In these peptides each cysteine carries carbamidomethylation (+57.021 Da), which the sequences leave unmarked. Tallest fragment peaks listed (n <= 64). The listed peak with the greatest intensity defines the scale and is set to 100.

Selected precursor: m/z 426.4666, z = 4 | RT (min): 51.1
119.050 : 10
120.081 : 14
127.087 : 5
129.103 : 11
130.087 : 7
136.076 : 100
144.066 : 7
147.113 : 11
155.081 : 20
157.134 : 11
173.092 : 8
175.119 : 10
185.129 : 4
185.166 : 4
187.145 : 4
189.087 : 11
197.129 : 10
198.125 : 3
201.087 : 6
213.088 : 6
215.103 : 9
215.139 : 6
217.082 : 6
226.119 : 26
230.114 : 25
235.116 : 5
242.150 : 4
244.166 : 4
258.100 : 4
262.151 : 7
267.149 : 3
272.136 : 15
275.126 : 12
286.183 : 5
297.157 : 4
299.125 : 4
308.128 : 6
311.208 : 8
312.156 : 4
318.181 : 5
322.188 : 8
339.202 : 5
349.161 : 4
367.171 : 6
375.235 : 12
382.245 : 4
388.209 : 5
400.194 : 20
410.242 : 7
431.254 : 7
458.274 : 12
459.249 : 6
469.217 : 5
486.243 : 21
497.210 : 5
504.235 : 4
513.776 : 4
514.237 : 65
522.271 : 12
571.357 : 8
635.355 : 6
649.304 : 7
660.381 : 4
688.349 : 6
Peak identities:
mz,ion
230.114,y2 +PN
367.171,y3 +H
504.235,y4 +H
688.349,y6 +AI
513.776,y10(2+)
272.136,b2 +RD
400.194,b3 +Q
514.237,b4 +N
213.088,y2-17
349.161,y3-18
497.210,b4-17
486.243,a4
226.119,int PGA
242.150,int GAI
322.188,int AIH
339.202,int PGAI
388.209,int IHH
410.242,int PGAIA
459.249,int AIHH
136.076,immonium Y
Interpretation: RDQNYPGAIAIHHPN [99%]
Modified residues: none
Molecular formula: C74H111N25O22
Precursor mass error: +2.2 ppm
Share of listed intensity explained: 51%
Bonds covered: 8 of 14
Protein's organism: Achromobacter lyticus
Precursor neutral mass: 1701.837 Da

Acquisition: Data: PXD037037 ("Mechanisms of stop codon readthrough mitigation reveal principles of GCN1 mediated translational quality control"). The study covers Caenorhabditis elegans and Homo sapiens. Protease: trypsin. MS2 spectra: HCD, acquired on Q Exactive HF.